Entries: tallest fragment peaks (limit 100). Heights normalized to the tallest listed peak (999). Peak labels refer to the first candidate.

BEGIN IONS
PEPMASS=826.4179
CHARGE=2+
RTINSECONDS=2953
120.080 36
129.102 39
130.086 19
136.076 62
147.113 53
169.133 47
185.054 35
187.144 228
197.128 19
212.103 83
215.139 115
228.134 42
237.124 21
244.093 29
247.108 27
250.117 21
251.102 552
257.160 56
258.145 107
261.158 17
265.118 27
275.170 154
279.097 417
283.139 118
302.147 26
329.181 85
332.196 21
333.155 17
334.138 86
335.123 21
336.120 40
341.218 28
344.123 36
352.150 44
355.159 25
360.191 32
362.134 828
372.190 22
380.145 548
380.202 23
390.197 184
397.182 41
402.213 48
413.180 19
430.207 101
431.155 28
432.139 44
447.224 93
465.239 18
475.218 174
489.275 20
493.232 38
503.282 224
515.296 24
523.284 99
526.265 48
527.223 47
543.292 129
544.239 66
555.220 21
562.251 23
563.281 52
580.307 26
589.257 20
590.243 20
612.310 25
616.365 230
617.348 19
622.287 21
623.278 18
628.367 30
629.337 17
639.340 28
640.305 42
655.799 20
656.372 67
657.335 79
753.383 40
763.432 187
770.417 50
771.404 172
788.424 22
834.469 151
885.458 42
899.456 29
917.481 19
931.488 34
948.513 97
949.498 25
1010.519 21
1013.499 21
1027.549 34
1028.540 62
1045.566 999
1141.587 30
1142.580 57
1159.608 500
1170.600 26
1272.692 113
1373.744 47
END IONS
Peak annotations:
1045.566,y9
362.134,b3-H2O
251.102,a2
380.145,b3
1159.608,y10
279.097,b2
616.365,y5
187.144,int. TI-CO
503.282,y4
763.432,y6
390.197,y3
475.218,b4-H2O
275.170,y2
834.469,y7
543.292,int. PNAFL
283.139,int. PNA
215.139,int. TI
1272.692,y11
258.145,y2-NH3
430.207,int. PNAF
523.284,y9^2+
948.513,y8
329.181,int. TIN
212.103,int. NP
656.372,int. PNAFLL
1028.540,y9-NH3
136.076,Y immonium
1142.580,y10-NH3
257.160,y2-H2O
147.113,y1
1373.744,y12
352.150,a3
228.134,int. IN
397.182,int. NPNA
129.102,y1-H2O
493.232,b4
120.080,F immonium
1027.549,y9-H2O
931.488,y8-NH3
1141.587,y10-H2O
244.093,int. DQ
247.108,int. YT-H2O
265.118,int. YT
580.307,y10^2+
372.190,y3-H2O
332.196,int. AFL
237.124,int. YT-CO
590.243,b5-NH3
589.257,b5-H2O
197.128,int. TI-H2O
130.086,y1-NH3
261.158,int. FL
333.155,int. NAF
Interpretation: DYTINPNAFLLDQK
Posterior probability: 99%
Modified residues: none | Monoisotopic mass: 1650.8253 Da | Error: -2.5 ppm | Matched intensity: 81% | Bond coverage: 12 of 13 | Measured neutral mass: 1650.821 Da

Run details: The sample: run type: standard. Fragmentation was carried out by HCD. Origin: chemical peptide synthesis.